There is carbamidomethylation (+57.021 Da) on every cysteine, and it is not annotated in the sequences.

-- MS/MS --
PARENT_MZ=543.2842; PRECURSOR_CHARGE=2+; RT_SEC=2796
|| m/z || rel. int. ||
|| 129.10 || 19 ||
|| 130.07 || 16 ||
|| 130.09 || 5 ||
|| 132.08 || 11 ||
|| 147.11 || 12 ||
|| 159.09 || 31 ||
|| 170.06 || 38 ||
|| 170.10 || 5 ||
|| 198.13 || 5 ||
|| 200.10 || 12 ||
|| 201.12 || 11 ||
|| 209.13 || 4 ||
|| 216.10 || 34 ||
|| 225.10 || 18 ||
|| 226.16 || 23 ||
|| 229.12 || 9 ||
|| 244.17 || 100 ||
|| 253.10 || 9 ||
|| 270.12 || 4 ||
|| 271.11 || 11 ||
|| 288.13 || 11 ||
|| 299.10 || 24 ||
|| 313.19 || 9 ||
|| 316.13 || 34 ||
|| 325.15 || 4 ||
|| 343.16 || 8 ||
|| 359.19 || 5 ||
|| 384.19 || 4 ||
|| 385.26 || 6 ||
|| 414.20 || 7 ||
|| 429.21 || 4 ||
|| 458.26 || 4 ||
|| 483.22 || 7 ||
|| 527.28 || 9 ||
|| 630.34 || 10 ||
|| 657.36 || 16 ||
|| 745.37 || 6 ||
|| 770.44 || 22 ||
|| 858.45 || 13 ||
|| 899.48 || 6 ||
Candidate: WEIAQVDPK - 99%
Formula: C50H76N12O15 | Monoisotopic mass: 1084.5553 Da | Mass error: -1.3 ppm | Intensity explained: 56% | Cleavages seen: 7 of 8 | Protein: Protein canopy homolog 2 (CNPY2, Q9Y2B0) | Location: 40-48 | Taxon: Homo sapiens | Precursor neutral mass: 1084.554 Da | Order taken from the database: A4-Q5
Fragment assignments: [(147.11, "y1 +K"), (244.17, "y2 +P"), (359.19, "y3 +D"), (458.26, "y4 +V"), (657.36, "y6 +AQ"), (770.44, "y7 +I"), (899.48, "y8 +E"), (316.13, "b2 +WE"), (429.21, "b3 +I"), (129.10, "y1-18"), (130.09, "y1-17"), (226.16, "y2-18"), (288.13, "a2"), (200.10, "AQ internal"), (313.19, "IAQ internal"), (343.16, "QVD internal"), (414.20, "AQVD internal"), (159.09, "W immonium")]

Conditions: The sample was obtained from Homo sapiens. The peptide ions were fragmented by HCD.